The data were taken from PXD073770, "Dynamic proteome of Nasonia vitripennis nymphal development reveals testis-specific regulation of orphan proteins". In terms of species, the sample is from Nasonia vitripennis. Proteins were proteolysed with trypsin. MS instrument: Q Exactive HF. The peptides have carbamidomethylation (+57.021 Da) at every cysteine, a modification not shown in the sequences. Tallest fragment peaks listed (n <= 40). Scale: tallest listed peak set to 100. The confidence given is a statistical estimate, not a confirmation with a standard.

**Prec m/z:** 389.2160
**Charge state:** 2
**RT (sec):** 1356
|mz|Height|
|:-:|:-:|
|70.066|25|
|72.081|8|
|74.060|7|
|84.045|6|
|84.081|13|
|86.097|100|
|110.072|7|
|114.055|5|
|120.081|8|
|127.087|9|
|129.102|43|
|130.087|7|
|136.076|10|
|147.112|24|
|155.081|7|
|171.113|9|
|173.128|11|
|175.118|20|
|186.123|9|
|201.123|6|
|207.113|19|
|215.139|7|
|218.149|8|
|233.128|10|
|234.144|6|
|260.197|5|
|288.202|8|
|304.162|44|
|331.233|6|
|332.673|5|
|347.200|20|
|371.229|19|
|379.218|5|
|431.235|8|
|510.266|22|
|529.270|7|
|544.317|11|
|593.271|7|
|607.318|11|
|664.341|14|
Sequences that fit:
1) IGPYATR (confident, 99%)
Elemental formula: C35H56N10O10; Matched intensity: 52%; Bond coverage: 5 of 6; Observed mass: 776.417 Da; Residues the ladder does not order: A5-T6
Fragment assignments: y_1 175.118, y_3 347.200, y_4 510.266, y_5 607.318, y_5++ 304.162, y_6 664.341, y_6++ 332.673, b_2 171.113, int GP-CO 127.087, int GP 155.081, immonium P 70.066, immonium T 74.060, immonium L/I 86.097, immonium Y 136.076